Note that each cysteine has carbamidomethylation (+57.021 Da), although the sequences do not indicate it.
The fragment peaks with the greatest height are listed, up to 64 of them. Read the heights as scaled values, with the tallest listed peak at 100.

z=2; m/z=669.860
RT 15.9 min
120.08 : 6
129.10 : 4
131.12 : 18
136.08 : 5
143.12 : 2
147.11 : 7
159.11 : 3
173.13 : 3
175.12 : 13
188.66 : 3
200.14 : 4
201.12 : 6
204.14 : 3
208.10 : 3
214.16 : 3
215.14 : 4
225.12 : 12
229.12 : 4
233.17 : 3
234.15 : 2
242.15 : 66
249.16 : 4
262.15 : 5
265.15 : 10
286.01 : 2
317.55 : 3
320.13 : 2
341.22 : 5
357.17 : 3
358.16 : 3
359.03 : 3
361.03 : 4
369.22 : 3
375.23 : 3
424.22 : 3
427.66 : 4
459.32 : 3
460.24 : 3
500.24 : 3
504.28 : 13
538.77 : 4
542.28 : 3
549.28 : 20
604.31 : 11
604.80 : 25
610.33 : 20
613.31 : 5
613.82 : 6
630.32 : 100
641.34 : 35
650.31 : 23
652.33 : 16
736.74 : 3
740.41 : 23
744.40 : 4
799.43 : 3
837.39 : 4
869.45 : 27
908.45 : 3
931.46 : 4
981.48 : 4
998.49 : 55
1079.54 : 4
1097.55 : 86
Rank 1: LQVEEVHQ[+0.9840]LSR
Estimated confidence: very likely, 90%
Could also be: none
Bond coverage: 10 of 10
From protein: Diablo IAP-binding mitochondrial protein (DIABLO, Q9NR28)
Location: 192-202
Protein's organism: Homo sapiens
Fragment matches: 175.12 y1, 262.15 y2, 375.23 y3, 504.28 y4, 641.34 y5, 740.41 y6, 869.45 y7, 998.49 y8, 1097.55 y9, 549.28 y9^2, 613.31 y10^2, 242.15 b2, 341.22 b3, 1079.54 y9-18, 604.31 y10-18^2, 604.80 y10-17^2, 225.12 b2-17, 214.16 a2, 173.13 internal LS-28, 201.12 internal LS, 229.12 internal VE, 358.16 internal VEE

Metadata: Sample from Homo sapiens. Sample conditions: run type: fraction series; strain: HEK293; material: cells; fraction: 13. Digestion was done with trypsin. These are HCD spectra.